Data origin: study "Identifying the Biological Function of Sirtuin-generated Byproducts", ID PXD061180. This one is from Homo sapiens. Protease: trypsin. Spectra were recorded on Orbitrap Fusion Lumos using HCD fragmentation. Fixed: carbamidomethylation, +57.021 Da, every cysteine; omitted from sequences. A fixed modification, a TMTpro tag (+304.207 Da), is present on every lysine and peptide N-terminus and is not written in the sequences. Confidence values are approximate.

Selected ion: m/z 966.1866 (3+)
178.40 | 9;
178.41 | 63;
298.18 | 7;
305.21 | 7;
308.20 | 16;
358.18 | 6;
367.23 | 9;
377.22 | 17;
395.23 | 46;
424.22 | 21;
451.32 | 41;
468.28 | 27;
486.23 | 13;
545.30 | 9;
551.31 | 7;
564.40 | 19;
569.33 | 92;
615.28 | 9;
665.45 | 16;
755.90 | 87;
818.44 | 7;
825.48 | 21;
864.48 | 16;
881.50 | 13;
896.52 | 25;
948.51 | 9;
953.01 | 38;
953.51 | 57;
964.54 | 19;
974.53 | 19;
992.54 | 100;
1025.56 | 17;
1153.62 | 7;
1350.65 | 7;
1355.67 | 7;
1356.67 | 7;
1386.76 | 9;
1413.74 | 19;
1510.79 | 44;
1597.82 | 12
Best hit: YTPPTQPPISPPYQEACTLK
Assignment confidence: very high
Other contenders: -
Formula: C120[13C]14H208N26[15N]4O38S; Calculated monoisotopic mass: 2895.5338 Da; Bond coverage: 14 of 19; Protein: tRNA (cytidine(32)/guanosine(34)-2'-O)-methyltransferase (FTSJ1, Q9UET6); Residues: 262-281; Order not shown by the fragments: P3-T5, P7-I9, P12-Y13
Annotation:
  298.18 int(PIS)
  305.21 intact tag
  308.20 int(PPI)
  358.18 int(PPY)
  395.23 int(PPIS)
  424.22 int(PPTQ)
  451.32 y(1)
  468.28 b(1)
  486.23 int(PPYQ)
  551.31 b(2)-H2O
  564.40 y(2)
  569.33 b(2)
  615.28 int(PPYQE)
  665.45 y(3)
  755.90 y(10)++
  825.48 y(4)
  864.48 b(5)
  896.52 y(5)
  953.01 y(14)++
  953.51 y(14)++ isotope
  964.54 a(6)
  974.53 b(6)-H2O
  992.54 b(6)
  1025.56 y(6)
  1153.62 y(7)
  1386.76 b(10)
  1413.74 y(9)
  1510.79 y(10)
  1597.82 y(11)